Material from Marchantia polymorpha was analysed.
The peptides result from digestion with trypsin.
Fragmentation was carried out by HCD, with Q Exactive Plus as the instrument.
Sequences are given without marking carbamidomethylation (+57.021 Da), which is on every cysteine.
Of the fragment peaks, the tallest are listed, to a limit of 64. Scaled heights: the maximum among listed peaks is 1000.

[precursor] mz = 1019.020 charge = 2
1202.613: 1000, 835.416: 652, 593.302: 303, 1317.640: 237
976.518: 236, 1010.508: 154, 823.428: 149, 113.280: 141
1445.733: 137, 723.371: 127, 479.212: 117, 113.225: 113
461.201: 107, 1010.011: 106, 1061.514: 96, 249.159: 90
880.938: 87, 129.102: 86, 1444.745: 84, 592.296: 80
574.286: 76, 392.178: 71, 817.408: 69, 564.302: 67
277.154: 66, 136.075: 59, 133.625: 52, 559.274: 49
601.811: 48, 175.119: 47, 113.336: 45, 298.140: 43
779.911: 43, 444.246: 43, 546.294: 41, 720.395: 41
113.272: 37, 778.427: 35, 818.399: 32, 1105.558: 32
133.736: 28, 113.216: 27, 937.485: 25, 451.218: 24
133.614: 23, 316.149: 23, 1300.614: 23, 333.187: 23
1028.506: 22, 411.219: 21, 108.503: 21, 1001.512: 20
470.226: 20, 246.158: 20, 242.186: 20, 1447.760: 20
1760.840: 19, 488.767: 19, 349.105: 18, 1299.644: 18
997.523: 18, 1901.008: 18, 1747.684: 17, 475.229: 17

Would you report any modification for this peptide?
No modification to report.

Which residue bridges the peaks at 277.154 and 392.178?
The match is aspartate (D): gap 115.024, residue mass 115.027.

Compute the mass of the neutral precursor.
By the relation M = (m/z − 1.00728) × 2, M is 2036.025 Da.

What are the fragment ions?
* 175.119 = y1
* 246.158 = y2
* 333.187 = y3
* 593.302 = y5
* 976.518 = y9
* 488.767 = y9++
* 1105.558 = y10
* 1202.613 = y11
* 601.811 = y11++
* 1317.640 = y12
* 1445.733 = y13
* 723.371 = y13++
* 779.911 = y14++
* 823.428 = y15++
* 880.938 = y16++
* 937.485 = y17++
* 277.154 = b2
* 392.178 = b3
* 479.212 = b4
* 592.296 = b5
* 720.395 = b6
* 835.416 = b7
* 1061.514 = b9
* 1300.614 = y12-NH3
* 461.201 = b4-H2O
* 574.286 = b5-H2O
* 817.408 = b7-H2O
* 249.159 = a2
* 451.218 = a4
* 564.302 = a5
* 1010.011 = parent-H2O++
* 1010.508 = parent-NH3++
* 242.186 = internal LK
* 298.140 = internal IDS-H2O
* 316.149 = internal IDS
* 444.246 = internal DSLK
* 470.226 = internal KDPE
* 136.075 = Y immonium

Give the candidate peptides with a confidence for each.
YIDSLKDPEPTGKPYSAR - 99%

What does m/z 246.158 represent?
Identity of m/z 246.158: y2 - the last 2 residues (AR), charge 1+.

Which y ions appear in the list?
y1, y2, y3, y5, y9, y10, y11, y12, y13, y14, y15, y16 and y17.